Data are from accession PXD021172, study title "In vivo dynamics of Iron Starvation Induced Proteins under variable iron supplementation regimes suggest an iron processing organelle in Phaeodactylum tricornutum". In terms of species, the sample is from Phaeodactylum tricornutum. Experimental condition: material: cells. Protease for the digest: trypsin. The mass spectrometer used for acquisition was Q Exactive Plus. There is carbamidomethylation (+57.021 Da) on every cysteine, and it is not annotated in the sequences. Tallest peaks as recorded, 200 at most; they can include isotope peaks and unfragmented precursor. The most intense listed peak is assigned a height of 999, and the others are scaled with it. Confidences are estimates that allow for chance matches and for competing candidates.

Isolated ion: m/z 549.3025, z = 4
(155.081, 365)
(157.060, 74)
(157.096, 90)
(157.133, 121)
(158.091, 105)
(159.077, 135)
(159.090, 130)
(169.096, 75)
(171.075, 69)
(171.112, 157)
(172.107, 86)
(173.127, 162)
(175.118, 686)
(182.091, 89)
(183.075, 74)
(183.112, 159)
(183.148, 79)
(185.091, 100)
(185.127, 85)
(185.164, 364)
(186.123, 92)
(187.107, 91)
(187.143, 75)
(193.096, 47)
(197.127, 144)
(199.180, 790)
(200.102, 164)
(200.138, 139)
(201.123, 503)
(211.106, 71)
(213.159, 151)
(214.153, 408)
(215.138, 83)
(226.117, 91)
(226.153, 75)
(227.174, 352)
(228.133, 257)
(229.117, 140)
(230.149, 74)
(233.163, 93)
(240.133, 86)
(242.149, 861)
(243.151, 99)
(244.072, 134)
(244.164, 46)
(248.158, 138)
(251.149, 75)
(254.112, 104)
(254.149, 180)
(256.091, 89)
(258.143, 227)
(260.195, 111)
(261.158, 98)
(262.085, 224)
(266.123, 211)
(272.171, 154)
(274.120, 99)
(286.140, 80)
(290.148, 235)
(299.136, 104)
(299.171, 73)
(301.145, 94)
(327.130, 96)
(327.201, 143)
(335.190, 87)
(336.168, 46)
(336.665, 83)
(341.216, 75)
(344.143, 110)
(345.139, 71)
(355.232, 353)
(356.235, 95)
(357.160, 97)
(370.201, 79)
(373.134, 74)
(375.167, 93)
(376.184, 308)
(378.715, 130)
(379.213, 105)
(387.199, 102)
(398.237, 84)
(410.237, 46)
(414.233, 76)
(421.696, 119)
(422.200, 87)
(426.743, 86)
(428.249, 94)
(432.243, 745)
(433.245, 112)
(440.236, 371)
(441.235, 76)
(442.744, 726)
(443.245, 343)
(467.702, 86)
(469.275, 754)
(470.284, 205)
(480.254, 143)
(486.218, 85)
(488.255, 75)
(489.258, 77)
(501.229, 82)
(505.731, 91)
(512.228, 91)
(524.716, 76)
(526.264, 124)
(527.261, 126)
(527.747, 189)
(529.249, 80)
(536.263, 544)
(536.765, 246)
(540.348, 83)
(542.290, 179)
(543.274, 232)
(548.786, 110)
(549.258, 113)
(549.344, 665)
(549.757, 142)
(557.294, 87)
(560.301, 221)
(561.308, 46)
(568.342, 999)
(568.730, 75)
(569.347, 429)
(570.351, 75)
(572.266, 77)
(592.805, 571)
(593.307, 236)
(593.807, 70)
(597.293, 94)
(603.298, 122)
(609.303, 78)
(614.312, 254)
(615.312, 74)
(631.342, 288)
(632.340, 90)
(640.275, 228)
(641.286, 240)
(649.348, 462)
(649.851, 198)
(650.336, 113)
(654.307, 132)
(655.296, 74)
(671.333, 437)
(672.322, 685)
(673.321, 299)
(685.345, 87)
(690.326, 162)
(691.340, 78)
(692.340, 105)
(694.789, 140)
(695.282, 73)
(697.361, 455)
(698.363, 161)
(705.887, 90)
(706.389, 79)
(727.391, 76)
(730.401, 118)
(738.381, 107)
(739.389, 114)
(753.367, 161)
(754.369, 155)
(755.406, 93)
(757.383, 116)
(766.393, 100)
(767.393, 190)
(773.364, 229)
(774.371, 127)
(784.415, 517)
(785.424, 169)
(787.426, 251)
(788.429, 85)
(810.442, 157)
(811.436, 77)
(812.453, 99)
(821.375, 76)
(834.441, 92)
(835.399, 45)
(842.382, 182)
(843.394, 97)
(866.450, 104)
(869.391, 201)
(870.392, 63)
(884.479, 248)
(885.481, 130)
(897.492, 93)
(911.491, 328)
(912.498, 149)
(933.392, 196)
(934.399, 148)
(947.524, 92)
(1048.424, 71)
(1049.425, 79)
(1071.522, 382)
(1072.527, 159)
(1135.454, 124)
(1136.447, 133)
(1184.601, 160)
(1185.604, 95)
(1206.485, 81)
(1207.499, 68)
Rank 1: VAKEENLIILCTIHQPSTK
How sure: firm, 99%
Other contenders: none found
Mods: only the fixed ones
Formula: C96H164N26O30S
From protein: ABC transporter domain-containing protein (PHATRDRAFT_44756, B7FVI8)
Precursor neutral mass: 2193.181 Da
Order not fixed by the main ion series: V1-A2, K3-E4, T18-K19
Annotation: 248.158 y_2, 335.190 y_3, 432.243 y_4, 560.301 y_5, 697.361 y_6, 810.442 y_7, 911.491 y_8, 1071.522 y_9, 536.263 y_9(2+), 1184.601 y_10, 592.805 y_10(2+), 649.348 y_11(2+), 705.887 y_12(2+), 171.112 b_2, 428.249 b_4, 557.294 b_5, 671.333 b_6, 336.168 b_6(2+), 784.415 b_7, 897.492 b_8, 230.149 y_2-18, 414.233 y_4-18, 542.290 y_5-18, 543.274 y_5-17, 527.261 y_9-18(2+), 527.747 y_9-17(2+), 410.237 b_4-18, 654.307 b_6-17, 767.393 b_7-17, 286.140 int. PST, 341.216 int. NLI, 357.160 int. LCT-18, 373.134 int. EEN, 375.167 int. LCT, 480.254 int. TIHQ, 486.218 int. EENL, 488.255 int. ILCT, 501.229 int. KEEN, 512.228 int. CTIH, 433.245 y_4 M+1, 536.765 y_9(2+) M+1, 561.308 y_5 M+1, 593.307 y_10(2+) M+1, 593.807 y_10(2+) M+2, 649.851 y_11(2+) M+1, 698.363 y_6 M+1, 706.389 y_12(2+) M+1, 785.424 b_7 M+1, 912.498 y_8 M+1, 1072.527 y_9 M+1, 1185.604 y_10 M+1
Probable co-eluting peptide: VLPGVAALNDK, charge 2, m/z 548.82; its peaks: 213.159 b_2, 631.342 y_6, 730.401 y_7, 787.426 y_8, 884.479 y_9